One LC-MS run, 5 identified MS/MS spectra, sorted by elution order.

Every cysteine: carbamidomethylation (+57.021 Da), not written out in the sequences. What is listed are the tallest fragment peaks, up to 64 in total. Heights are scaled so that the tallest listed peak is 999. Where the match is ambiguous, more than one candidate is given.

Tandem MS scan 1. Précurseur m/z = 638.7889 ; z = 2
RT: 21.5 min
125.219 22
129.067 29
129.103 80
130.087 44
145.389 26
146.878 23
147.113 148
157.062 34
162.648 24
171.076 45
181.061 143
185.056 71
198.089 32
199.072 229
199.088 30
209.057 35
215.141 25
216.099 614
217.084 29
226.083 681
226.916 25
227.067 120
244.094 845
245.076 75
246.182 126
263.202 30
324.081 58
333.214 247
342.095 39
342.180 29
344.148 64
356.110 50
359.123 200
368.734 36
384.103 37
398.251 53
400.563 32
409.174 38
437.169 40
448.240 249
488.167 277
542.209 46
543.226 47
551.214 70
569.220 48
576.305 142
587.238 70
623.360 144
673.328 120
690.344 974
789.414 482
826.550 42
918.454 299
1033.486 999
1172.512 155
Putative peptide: NEDEVNQDSVK (0.99)
Annotation: 147.113 y1, 246.182 y2, 333.214 y3, 448.240 y4, 576.305 y5, 690.344 y6, 789.414 y7, 918.454 y8, 1033.486 y9, 244.094 b2, 359.123 b3, 488.167 b4, 587.238 b5, 129.103 y1-H2O, 130.087 y1-NH3, 673.328 y6-NH3, 226.083 b2-H2O, 227.067 b2-NH3, 342.095 b3-NH3, 569.220 b5-H2O, 216.099 a2, 217.084 int(ED-CO), 245.076 int(ED), 342.180 int(VNQ), 344.148 int(DEV)

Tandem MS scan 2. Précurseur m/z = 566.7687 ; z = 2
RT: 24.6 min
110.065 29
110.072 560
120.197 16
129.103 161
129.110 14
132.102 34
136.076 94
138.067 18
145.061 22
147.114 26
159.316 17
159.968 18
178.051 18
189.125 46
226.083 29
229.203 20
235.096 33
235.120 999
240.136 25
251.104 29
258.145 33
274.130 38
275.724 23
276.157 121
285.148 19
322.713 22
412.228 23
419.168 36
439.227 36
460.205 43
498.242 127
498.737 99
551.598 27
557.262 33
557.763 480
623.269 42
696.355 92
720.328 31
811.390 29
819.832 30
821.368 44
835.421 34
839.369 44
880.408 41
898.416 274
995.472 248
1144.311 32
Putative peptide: HPSDEKYSGL (0.99)
Annotation: 132.102 y1, 189.125 y2, 276.157 y3, 439.227 y4, 696.355 y6, 811.390 y7, 898.416 y8, 995.472 y9, 498.242 y9^2, 235.120 b2, 258.145 y3-H2O, 880.408 y8-H2O, 419.168 b4-H2O, 839.369 b7-H2O, 557.763 precursor-H2O^2, 145.061 int(SG), 251.104 int(YS), 460.205 int(SDEK), 557.262 int(PSDEK), 720.328 int(PSDEKY), 110.072 immonium H, 136.076 immonium Y

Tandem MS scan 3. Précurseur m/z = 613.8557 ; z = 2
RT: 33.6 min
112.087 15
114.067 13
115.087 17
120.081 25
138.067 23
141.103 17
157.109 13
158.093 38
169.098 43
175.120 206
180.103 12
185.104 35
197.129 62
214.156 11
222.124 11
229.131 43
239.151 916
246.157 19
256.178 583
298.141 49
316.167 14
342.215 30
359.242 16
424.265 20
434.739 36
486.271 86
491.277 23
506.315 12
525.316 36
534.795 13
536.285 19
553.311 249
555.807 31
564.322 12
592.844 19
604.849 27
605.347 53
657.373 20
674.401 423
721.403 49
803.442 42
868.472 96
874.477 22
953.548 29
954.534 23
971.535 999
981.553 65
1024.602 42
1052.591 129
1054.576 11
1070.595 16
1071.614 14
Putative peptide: VRPAEPAFLAR (0.99)
Annotation: 175.120 y1, 246.157 y2, 359.242 y3, 506.315 y4, 674.401 y6, 803.442 y7, 874.477 y8, 971.535 y9, 486.271 y9^2, 564.322 y10^2, 256.178 b2, 424.265 b4, 553.311 b5, 721.403 b7, 868.472 b8, 434.739 b8^2, 981.553 b9, 491.277 b9^2, 1052.591 b10, 157.109 y1-H2O, 158.093 y1-NH3, 229.131 y2-NH3, 342.215 y3-NH3, 657.373 y6-NH3, 555.807 y10-NH3^2, 239.151 b2-NH3, 536.285 b5-NH3, 525.316 a5, 1024.602 a10, 604.849 precursor-H2O^2, 605.347 precursor-NH3^2, 141.103 int(PA-CO), 169.098 int(PA), 298.141 int(PAE), 316.167 int(PAF), 112.087 immonium R-NH3, 120.081 immonium F

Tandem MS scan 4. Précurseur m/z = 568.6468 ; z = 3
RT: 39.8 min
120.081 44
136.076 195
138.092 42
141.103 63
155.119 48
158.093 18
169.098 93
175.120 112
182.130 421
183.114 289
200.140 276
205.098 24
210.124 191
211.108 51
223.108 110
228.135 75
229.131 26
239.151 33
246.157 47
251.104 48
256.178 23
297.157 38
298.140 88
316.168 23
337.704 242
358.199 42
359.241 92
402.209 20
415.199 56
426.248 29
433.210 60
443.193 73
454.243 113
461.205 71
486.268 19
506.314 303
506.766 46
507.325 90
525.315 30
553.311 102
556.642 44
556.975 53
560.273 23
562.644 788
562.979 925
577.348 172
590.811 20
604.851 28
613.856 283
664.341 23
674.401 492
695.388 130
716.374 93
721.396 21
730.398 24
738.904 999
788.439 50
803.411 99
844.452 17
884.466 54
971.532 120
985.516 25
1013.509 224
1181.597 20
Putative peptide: QVSYVRPAEPAFLAR (0.99)
Annotation: 175.120 y1, 246.157 y2, 359.241 y3, 506.314 y4, 577.348 y5, 674.401 y6, 337.704 y6^2, 971.532 y9, 486.268 y9^2, 613.856 y11^2, 695.388 y12^2, 738.904 y13^2, 788.439 y14^2, 228.135 b2, 158.093 y1-NH3, 229.131 y2-NH3, 604.851 y11-H2O^2, 210.124 b2-H2O, 211.108 b2-NH3, 297.157 b3-H2O, 298.140 b3-NH3, 461.205 b4-NH3, 560.273 b5-NH3, 716.374 b6-NH3, 358.199 b6-H2O^2, 884.466 b8-NH3, 1013.509 b9-NH3, 506.766 b9-H2O^2, 1181.597 b11-NH3, 590.811 b11-H2O^2, 664.341 b12-H2O^2, 200.140 a2, 562.644 precursor-H2O^3, 141.103 int(PA-CO), 169.098 int(PA), 223.108 int(SY-CO), 251.104 int(SY), 256.178 int(VR), 316.168 int(PAF), 454.243 int(RPAE), 120.081 immonium F, 136.076 immonium Y, 562.979 precursor-H2O^3+i

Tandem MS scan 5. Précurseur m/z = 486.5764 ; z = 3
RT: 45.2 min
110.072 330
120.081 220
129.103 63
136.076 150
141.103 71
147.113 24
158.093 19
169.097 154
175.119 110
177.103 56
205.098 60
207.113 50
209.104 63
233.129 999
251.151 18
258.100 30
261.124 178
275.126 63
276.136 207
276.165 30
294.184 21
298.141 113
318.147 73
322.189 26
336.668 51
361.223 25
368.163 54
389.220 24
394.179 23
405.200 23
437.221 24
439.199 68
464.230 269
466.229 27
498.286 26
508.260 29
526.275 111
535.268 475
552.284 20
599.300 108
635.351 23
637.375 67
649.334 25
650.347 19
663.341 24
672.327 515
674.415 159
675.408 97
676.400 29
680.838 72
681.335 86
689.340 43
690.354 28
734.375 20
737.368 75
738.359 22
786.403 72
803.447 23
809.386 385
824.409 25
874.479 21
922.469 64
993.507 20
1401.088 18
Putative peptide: PYGFAIHHAGMTR (0.99)
Annotation: 175.119 y1, 276.165 y2, 464.230 y4, 535.268 y5, 672.327 y6, 336.668 y6^2, 809.386 y7, 405.200 y7^2, 922.469 y8, 993.507 y9, 599.300 y11^2, 680.838 y12^2, 261.124 b2, 318.147 b3, 649.334 b6, 786.403 b7, 158.093 y1-NH3, 233.129 a2, 177.103 int(GF-CO), 205.098 int(GF), 209.104 int(HA), 251.151 int(IH), 275.126 int(HH), 276.136 int(GFA), 322.189 int(AIH), 368.163 int(YGF), 389.220 int(GFAI), 439.199 int(YGFA), 110.072 immonium H, 120.081 immonium F, 136.076 immonium Y, 681.335 y12^2+i

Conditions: Material from Homo sapiens was analysed. Fragmentation = HCD.